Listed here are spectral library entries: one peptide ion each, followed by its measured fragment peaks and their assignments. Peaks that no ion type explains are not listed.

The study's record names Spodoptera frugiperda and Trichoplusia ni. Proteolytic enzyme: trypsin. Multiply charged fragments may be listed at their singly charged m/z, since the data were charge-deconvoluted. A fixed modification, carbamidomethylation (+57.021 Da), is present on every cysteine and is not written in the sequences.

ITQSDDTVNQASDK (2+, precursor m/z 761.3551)
129.102	22	y1-H2O+
130.086	12	y1-NH3+
147.113	28	y1+
187.144	70	a2+
197.129	41	b2-H2O+
198.088	12	int QS-H2O
212.103	15	int TQ-H2O
215.139	38	b2+
216.098	15	int QS
230.114	54	int TQ
243.109	18	int NQ
262.140	25	y2+
314.146	10	int NQA
317.146	9	int TQS
325.187	28	b3-H2O+
349.172	56	y3+
420.209	56	y4+
531.242	19	y5-NH3+
548.268	25	y5+
662.310	100	y6+
862.426	43	y8+
977.453	36	y9+
1092.481	42	y10+
1161.496	21	y11-H2O+
1179.513	98	y11+
1289.560	73	y12-H2O+
1290.548	27	y12-NH3+
1307.573	10	y12+
How sure: 0.99

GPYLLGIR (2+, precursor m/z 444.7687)
127.087	99	a2+
136.076	67	imm(Y)
143.118	23	int LG-CO
155.082	100	b2+
158.092	15	y1-NH3+
171.113	10	int LG
175.119	58	y1+
233.128	18	int PY-CO
249.160	11	int YL-CO
261.123	10	int PY
271.174	11	y2-NH3+
277.154	9	int YL
288.203	12	y2+
290.150	15	a3+
318.145	38	b3+
328.198	14	y3-NH3+
345.224	53	y3+
441.282	11	y4-NH3+
458.309	90	y4+
571.393	87	y5+
734.456	88	y6+
How sure: 0.99

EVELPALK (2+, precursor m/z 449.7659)
129.102	12	y1-H2O+
130.086	7	y1-NH3+
141.102	7	int PA-CO
147.113	17	y1+
169.097	40	int PA
201.123	47	a2+
211.108	26	b2-H2O+
211.143	2	int LP
214.647	11	y4++
215.137	7	int EL-CO
225.123	2	int EL-H2O
229.118	7	b2+
242.186	6	y2-H2O+
243.134	5	int EL
260.197	33	y2+
282.181	31	int LPA
331.234	14	y3+
340.150	11	b3-H2O+
395.265	2	int LPAL
410.276	4	y4-H2O+
411.224	6	int ELPA
428.286	100	y4+
541.370	16	y5+
652.402	12	y6-H2O+
670.412	19	y6+
How sure: 0.99